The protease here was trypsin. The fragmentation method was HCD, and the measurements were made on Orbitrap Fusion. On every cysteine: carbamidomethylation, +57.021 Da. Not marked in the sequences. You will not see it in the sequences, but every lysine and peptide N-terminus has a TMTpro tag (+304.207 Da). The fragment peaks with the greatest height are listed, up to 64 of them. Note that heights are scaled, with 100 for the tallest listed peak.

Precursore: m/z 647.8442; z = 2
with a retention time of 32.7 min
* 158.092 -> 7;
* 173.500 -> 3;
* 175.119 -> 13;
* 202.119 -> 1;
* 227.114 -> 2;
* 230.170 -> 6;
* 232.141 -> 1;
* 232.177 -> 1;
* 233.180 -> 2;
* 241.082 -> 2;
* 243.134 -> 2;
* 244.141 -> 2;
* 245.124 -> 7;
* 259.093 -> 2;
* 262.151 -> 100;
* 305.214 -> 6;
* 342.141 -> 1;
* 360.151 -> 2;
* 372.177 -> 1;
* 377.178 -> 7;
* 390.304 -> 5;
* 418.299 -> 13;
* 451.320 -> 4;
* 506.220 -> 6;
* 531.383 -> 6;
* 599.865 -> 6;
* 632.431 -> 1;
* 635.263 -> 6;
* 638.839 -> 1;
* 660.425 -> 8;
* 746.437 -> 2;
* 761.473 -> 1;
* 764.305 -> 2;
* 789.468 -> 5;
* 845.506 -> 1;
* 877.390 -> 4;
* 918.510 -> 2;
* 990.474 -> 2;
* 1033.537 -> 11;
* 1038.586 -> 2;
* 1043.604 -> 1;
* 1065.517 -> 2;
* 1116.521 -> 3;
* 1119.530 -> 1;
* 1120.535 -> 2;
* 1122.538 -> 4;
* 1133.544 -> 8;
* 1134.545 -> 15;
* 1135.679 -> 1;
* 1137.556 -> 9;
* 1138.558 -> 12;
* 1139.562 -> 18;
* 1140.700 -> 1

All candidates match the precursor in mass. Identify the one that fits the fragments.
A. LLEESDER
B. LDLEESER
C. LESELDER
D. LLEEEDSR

D; LLEEEDSR. Matched b and y ions stand at 9 for A, 3 for B, 3 for C and 13 for D.

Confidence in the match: 99%
Fragment assignments: 158.092 y1-NH3, 175.119 y1, 241.082 int EE-H2O, 243.134 int LE, 244.141 y2-H2O, 245.124 y2-NH3, 259.093 int EE, 262.151 y2, 305.214 whole tag, 360.151 y3-NH3, 372.177 int LEE, 377.178 y3, 390.304 a1, 418.299 b1, 506.220 y4, 531.383 b2, 632.431 a3, 635.263 y5, 638.839 precursor-H2O(2+), 660.425 b3, 761.473 a4, 764.305 y6, 789.468 b4, 877.390 y7, 918.510 b5, 1033.537 b6